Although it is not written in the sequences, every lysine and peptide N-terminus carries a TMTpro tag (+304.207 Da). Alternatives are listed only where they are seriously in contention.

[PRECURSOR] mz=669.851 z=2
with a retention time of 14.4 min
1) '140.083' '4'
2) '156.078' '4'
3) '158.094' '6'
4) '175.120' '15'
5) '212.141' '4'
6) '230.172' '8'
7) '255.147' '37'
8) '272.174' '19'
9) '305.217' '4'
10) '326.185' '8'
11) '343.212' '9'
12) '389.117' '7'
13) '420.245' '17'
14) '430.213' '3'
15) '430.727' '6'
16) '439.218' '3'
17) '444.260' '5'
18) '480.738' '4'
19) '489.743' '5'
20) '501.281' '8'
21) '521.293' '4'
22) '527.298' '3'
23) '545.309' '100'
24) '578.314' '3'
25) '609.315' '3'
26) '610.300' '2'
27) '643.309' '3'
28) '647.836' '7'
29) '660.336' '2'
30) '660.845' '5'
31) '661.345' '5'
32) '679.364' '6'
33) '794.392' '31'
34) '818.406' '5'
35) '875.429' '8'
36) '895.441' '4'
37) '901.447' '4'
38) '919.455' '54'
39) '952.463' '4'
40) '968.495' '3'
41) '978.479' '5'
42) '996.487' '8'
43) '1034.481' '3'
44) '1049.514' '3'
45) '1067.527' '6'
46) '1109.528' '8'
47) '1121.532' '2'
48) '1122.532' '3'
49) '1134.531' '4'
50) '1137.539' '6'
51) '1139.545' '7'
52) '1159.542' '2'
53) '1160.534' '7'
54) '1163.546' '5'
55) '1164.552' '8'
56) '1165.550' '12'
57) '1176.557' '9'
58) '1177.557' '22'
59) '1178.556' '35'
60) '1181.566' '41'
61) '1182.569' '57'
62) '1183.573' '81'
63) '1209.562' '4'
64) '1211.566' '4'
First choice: DTGTDTTAPR
Estimated confidence: 99%
Chemical formula: C48[13C]7H92N14[15N]2O22 | Matched intensity: 48% | Cleavages seen: 9 of 9 | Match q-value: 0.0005 | Protein's organism: Mus musculus | Observed mass: 1337.687 Da
Annotation: 175.120: y1, 272.174: y2, 343.212: y3, 444.260: y4, 545.309: y5, 660.336: y6, 818.406: y8, 919.455: y9, 420.245: b1, 521.293: b2, 578.314: b3, 679.364: b4, 794.392: b5, 895.441: b6, 996.487: b7, 1067.527: b8, 158.094: y1-NH3, 255.147: y2-NH3, 326.185: y3-NH3, 527.298: y5-H2O, 643.309: y6-NH3, 901.447: y9-H2O, 978.479: b7-H2O, 1049.514: b8-H2O, 968.495: a7, 660.845: p-H2O++, 305.217: intact tag, 661.345: p-H2O++ M+1

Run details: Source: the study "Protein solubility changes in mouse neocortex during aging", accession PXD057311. Sample: Mus musculus. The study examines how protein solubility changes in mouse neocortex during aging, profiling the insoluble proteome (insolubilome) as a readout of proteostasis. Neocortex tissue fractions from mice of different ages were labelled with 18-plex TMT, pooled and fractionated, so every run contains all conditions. Sample details: run type: fraction series; material: neocortex; fraction: basic pH fraction 20. Cleaved with trypsin. Which instrument and fragmentation? Orbitrap Exploris 480 and HCD.